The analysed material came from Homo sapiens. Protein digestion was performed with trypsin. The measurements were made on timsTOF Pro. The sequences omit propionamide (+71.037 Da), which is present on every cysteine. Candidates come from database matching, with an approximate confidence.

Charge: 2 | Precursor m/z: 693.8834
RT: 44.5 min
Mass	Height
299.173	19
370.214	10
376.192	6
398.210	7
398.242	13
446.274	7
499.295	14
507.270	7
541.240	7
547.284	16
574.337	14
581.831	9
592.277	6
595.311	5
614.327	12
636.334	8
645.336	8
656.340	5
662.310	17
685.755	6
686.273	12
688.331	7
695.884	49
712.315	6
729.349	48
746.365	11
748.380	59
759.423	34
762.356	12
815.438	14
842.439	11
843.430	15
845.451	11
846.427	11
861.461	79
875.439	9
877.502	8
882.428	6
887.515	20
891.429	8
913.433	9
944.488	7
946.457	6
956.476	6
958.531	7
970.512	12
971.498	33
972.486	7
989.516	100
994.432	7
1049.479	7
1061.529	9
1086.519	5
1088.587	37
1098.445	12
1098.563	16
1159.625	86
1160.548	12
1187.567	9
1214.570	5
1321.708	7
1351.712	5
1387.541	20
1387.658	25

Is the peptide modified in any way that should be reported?
No.

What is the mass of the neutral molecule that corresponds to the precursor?
Taking the proton mass 1.00728 off the m/z and then multiplying by 2 gives 1385.752 Da.

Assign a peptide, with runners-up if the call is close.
{"VQAVQLCQSALR": "confident"}

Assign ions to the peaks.
| m/z | ion |
|---|---|
| 299.173 | b3 |
| 398.242 | b4 |
| 446.274 | y4 |
| 574.337 | y5 |
| 748.380 | y6 |
| 861.461 | y7 |
| 971.498 | y8-18 |
| 972.486 | y8-17 |
| 989.516 | y8 |
| 1088.587 | y9 |
| 1159.625 | y10 |